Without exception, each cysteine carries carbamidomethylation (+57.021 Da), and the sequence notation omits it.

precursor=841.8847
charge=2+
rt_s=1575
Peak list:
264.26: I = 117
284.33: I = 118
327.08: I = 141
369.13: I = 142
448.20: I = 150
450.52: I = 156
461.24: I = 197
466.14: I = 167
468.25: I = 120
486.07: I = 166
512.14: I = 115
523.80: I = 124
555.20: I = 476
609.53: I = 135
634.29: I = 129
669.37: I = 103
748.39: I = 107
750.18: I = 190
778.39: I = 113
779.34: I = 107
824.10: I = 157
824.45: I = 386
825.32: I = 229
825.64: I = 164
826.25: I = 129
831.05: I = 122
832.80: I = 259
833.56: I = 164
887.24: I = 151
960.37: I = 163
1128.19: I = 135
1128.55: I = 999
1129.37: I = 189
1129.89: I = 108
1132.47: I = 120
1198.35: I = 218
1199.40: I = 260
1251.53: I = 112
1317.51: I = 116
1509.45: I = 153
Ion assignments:
y12+: 1128.55
b6+: 555.20
precursor-H2O++: 832.80
y4+: 461.24
y12+ isotope: 1129.37
y10+: 960.37
a4+: 327.08
b7-H2O+: 634.29
Proposed peptide: PDAAAEPAEANGGASAQR 0.90
Modified residues: none; Formula: C67H107N23O28; Mass error: -6.4 ppm; Bonds covered: 3 of 17; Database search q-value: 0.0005; Protein match: Uncharacterized protein (AB1Y20_016136, A0AB34K307); Position in protein: 2-19; Order not shown by the fragments: P1-E6, P7-A8, E9-A14, S15-R18

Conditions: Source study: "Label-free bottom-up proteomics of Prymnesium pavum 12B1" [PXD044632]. Sample source (organism): Prymnesium parvum. The sample: strain: 12B1; material: lyophilized cell pellet; extract: tryptic peptides (urea/SDS lysate). The protease here was trypsin. The instrument in this experiment was Orbitrap Fusion; ions were fragmented by CID. Low-resolution MS/MS; allow 0.5 m/z on fragment masses.